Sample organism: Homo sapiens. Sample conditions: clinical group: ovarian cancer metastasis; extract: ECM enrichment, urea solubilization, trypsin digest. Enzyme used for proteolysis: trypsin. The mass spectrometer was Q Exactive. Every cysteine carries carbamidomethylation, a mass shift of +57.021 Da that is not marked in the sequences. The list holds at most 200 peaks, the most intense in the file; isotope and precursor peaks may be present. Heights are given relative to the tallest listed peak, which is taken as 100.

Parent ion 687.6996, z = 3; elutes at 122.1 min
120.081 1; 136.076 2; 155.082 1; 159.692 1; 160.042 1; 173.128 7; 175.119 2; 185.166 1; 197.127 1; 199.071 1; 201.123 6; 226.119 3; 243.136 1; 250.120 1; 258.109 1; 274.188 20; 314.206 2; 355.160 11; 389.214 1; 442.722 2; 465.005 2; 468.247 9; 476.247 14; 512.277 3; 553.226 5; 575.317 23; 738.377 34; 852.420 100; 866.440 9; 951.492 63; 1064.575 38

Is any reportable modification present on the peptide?
The answer is no.

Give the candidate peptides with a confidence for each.
SLLSEPQELLVNYVSDVR
Confidence: 99%

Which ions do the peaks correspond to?
175.12	y1
274.19	y2
389.21	y3
476.25	y4
575.32	y5
738.38	y6
852.42	y7
951.49	y8
1064.58	y9
201.12	b2
314.21	b3
512.28	b5-H2O
173.13	a2
226.12	internal-PQ
243.14	internal-EL
258.11	internal-QE
355.16	internal-EPQ
468.25	internal-PQEL
136.08	imm Y

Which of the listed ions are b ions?
b2 and b3.

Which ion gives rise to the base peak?
m/z: 852.420 | Ion: y7 | Description: the last 7 residues (NYVSDVR), charge 1+

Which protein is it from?
Cell surface glycoprotein MUC18 (MCAM, P43121), residues 330 to 347.